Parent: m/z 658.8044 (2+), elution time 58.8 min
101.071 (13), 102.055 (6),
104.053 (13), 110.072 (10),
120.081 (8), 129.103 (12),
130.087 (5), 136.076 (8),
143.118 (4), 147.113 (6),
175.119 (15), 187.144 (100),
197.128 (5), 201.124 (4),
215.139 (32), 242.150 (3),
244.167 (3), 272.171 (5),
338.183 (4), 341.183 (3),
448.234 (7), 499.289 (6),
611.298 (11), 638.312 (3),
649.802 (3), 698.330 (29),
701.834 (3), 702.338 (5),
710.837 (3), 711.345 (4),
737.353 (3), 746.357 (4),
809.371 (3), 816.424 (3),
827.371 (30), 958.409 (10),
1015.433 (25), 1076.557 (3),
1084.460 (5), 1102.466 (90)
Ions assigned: y1 +R at 175.12, y3 +C(pam)V at 448.23, y4 +Y at 611.30, y5 +S at 698.33, y6 +E at 827.37, y7 +M at 958.41, y8 +G at 1015.43, y9 +S at 1102.47, b2 +TL at 215.14, y9-H2O at 1084.46, b2-H2O at 197.13, b4-H2O at 341.18, a2 at 187.14, p-H2O^2 at 649.80, internal LS at 201.12, imm. E at 102.06, imm. M at 104.05, imm. Y at 136.08
Proposed peptide: TLSGMESYC(pam)VR, favoured

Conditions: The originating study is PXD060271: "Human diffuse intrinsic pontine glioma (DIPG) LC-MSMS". Sample: Homo sapiens. Sample details: material: cells; extract: anti-Flag immunoprecipitation. enzyme=trypsin. The instrument was Q Exactive HF, and the fragmentation method was HCD.